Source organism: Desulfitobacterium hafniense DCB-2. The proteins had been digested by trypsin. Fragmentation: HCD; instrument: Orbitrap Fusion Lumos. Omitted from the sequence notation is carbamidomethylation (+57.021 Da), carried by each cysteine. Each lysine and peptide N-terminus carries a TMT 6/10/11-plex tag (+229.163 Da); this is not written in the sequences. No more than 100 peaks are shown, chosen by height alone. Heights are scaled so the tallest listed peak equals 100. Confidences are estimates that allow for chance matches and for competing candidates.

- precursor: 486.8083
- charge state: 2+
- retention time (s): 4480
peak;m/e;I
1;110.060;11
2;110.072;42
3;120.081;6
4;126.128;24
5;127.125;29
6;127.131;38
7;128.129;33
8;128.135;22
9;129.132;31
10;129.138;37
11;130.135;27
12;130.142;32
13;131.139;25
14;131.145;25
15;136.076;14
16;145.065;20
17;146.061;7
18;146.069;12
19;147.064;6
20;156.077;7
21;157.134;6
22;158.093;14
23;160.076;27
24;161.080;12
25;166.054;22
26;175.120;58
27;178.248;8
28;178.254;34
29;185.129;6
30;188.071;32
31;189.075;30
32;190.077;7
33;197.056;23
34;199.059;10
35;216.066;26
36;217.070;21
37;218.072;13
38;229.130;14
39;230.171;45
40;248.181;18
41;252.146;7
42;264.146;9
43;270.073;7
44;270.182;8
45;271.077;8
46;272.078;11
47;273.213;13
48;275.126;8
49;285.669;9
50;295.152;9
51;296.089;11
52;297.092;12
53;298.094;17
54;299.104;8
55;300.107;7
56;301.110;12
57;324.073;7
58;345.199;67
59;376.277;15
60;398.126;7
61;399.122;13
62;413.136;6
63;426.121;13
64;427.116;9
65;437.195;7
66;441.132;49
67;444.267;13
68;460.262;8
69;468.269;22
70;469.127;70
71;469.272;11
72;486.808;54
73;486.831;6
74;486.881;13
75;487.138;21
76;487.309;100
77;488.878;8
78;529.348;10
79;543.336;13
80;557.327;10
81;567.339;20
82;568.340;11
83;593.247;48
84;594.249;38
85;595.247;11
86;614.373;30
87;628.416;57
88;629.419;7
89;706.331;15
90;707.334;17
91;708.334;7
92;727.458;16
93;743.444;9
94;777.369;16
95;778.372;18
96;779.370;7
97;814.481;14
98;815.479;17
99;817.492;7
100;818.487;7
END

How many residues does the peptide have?
7 amino acid residues.

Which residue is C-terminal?
That is arginine (R).

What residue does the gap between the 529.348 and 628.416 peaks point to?
It works out to 99.068, which fits valine (V) (residue mass 99.068).

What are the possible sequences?
  N(deam)VVALAR, 0.99

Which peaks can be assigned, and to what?
m/z 345.199: b1
m/z 175.120: y1
m/z 628.416: y6
m/z 486.808: precursor++
m/z 230.171: tag ion
m/z 127.131: reporter ion
m/z 129.138: reporter ion
m/z 128.129: reporter ion
m/z 130.142: reporter ion
m/z 129.132: reporter ion
m/z 614.373: b4
m/z 127.125: reporter ion
m/z 130.135: reporter ion
m/z 131.145: reporter ion
m/z 131.139: reporter ion
m/z 126.128: reporter ion
m/z 128.135: reporter ion
m/z 727.458: b5
m/z 158.093: y1-NH3
m/z 229.130: y2-NH3
m/z 444.267: b2
m/z 543.336: b3
m/z 529.348: y5
m/z 270.182: internal VVA
m/z 629.419: y6 iso1

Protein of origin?
Nucleoside diphosphate kinase (ndk, B8FZD1), residues 79 to 85.

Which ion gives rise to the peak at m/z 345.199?
m/z: 345.199 | Ion: b1 | Description: the first residue (N), charge 1+

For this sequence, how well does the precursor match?
Computed m/z 486.8056, giving +5.5 ppm error.

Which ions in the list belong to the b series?
b1, b2, b3, b4 and b5.